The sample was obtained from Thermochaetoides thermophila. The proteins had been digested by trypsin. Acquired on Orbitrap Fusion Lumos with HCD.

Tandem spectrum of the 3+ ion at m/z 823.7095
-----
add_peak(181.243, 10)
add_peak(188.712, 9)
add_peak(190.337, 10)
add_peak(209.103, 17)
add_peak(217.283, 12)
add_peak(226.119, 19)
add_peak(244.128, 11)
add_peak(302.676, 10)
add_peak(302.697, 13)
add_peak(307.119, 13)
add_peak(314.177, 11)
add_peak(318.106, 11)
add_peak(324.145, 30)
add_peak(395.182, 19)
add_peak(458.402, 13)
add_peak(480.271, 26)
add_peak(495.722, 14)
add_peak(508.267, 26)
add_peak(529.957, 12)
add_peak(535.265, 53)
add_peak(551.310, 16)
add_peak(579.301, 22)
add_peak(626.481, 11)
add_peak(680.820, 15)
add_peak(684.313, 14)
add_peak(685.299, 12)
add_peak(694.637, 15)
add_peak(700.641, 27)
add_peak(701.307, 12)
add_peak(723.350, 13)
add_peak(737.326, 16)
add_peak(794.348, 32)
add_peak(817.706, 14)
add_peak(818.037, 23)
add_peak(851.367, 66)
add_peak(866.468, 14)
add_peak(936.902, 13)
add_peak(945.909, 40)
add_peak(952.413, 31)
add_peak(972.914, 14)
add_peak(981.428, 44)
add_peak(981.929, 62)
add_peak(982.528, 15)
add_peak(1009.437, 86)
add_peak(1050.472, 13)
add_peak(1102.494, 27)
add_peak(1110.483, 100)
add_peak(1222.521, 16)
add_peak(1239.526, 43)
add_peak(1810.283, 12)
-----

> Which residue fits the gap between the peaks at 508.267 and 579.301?
A difference of 71.034 is observed; it matches alanine (A), residue mass 71.037.

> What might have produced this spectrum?
LAWHASGTYDKETGTGGSN(deam)GATMR
Assignment confidence: 98%

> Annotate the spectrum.
1110.483,y12
1009.437,y11
851.367,y9
981.929,y20²⁺ iso1
535.265,y5
981.428,y20²⁺
1239.526,y13
945.909,y19²⁺
794.348,y8
952.413,y10
324.145,int WH
1102.494,b10
480.271,a4
508.267,b4
818.037,precursor-NH3³⁺
579.301,b5
395.182,int AWH
209.103,int HA
737.326,y7
551.310,a5
684.313,y14²⁺
817.706,precursor-H2O³⁺
972.914,y20-NH3²⁺
936.902,y19-H2O²⁺
723.350,b7
244.128,int DK